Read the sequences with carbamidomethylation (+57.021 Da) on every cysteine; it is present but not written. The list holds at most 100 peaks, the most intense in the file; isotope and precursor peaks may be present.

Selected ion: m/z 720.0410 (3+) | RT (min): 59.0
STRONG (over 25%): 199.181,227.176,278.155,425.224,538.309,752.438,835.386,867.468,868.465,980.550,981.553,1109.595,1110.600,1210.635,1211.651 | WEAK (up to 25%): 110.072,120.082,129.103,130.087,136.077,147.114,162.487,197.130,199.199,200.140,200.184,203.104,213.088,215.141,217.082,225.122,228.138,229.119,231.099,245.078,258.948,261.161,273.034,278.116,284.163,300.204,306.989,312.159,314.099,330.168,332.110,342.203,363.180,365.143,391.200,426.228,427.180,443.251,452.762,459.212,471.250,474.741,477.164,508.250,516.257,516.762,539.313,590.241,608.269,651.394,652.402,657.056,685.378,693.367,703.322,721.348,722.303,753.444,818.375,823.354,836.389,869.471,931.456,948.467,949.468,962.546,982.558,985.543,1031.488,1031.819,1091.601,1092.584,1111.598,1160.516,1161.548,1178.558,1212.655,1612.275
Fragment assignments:
- 199.181: a2
- 867.468: y7
- 980.550: y8
- 1109.595: y9
- 425.224: y3
- 538.309: y4
- 835.386: b7
- 868.465: y7 M+1
- 1210.635: y10
- 981.553: y8 M+1
- 227.176: b2
- 278.155: y2
- 752.438: y6
- 1110.600: y9 M+1
- 948.467: b8
- 136.077: imm. Y
- 836.389: b7 M+1
- 651.394: y5
- 147.114: y1
- 869.471: y7 M+2
- 443.251: a4
- 539.313: y4 M+1
- 753.444: y6 M+1
- 245.078: int DE
- 1111.598: y9 M+2
- 982.558: y8 M+2
- 332.110: int DES
- 231.099: int TE
- 203.104: int TE-28
- 229.119: int ID
- 426.228: y3 M+1
- 471.250: b4
- 330.168: int LDT
- 215.141: int LT
- 314.099: int DES-18
- 342.203: b3
- 949.468: b8 M+1
- 130.087: y1-17
- 931.456: b8-17
- 962.546: y8-18
- 459.212: int TELD
- 1092.584: y9-17
- 1161.548: b10-17
- 1178.558: b10
- 129.103: y1-18
- 200.184: a2 M+1
- 703.322: b6-18
- 217.082: int ES
- 652.402: y5 M+1
- 278.116: int YN
- 261.161: int LF
- 120.082: imm. F
- 197.130: int LT-18
- 391.200: int YNL
- 213.088: int TE-18
Peptide: IIDESYNLTELDTILFMK 99%
Modified residues: none
Calculated monoisotopic mass: 2157.0915 Da
Precursor error: +4.5 ppm
Matched intensity: 81%
Cleavages seen: 14 of 17
Order not shown by the fragments: S5-N7

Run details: Sample from Homo sapiens. Peptides were produced with trypsin as the protease. The spectra were recorded with HCD fragmentation.